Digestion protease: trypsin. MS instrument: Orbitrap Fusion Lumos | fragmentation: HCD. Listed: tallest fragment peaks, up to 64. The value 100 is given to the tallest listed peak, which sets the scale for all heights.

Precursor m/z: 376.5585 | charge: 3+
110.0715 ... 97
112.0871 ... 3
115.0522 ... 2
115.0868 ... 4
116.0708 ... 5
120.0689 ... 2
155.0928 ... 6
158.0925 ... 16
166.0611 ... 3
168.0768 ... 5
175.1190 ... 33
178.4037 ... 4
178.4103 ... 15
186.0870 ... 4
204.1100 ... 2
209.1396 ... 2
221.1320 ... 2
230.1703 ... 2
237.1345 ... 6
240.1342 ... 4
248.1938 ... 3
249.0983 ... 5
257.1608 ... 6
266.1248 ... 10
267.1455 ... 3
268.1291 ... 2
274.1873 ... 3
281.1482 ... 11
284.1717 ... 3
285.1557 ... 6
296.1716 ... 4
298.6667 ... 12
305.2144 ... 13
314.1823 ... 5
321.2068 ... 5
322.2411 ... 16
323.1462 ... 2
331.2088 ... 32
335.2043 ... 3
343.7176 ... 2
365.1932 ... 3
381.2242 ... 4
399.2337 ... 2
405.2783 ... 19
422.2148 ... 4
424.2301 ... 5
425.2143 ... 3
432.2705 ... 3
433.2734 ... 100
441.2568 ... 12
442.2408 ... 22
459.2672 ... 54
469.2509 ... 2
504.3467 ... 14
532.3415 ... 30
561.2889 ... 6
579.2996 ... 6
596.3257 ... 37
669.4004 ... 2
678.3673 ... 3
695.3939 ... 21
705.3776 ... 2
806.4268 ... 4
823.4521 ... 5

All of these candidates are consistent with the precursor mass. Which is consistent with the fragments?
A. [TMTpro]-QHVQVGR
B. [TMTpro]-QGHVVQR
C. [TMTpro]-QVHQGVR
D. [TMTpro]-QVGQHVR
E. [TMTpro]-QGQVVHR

C: [TMTpro]-QVHQGVR. How many b and y ions does each candidate match? 8 for A, 4 for B, 12 for C, 7 for D and 3 for E.

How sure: 0.99
Annotated peaks: 175.1190 y1, 274.1873 y2, 331.2088 y3, 459.2672 y4, 596.3257 y5, 298.6667 y5(2+), 695.3939 y6, 433.2734 b1, 532.3415 b2, 669.4004 b3, 335.2043 b3(2+), 399.2337 b4(2+), 158.0925 y1-NH3, 257.1608 y2-NH3, 314.1823 y3-NH3, 441.2568 y4-H2O, 442.2408 y4-NH3, 579.2996 y5-NH3, 678.3673 y6-NH3, 405.2783 a1, 504.3467 a2, 186.0870 int(QG), 209.1396 int(VH-CO), 237.1345 int(VH), 266.1248 int(HQ), 285.1557 int(QGV), 323.1462 int(HQG), 365.1932 int(VHQ), 422.2148 int(VHQG), 110.0715 H immonium, 112.0871 R-NH3 immonium, 305.2144 cleaved tag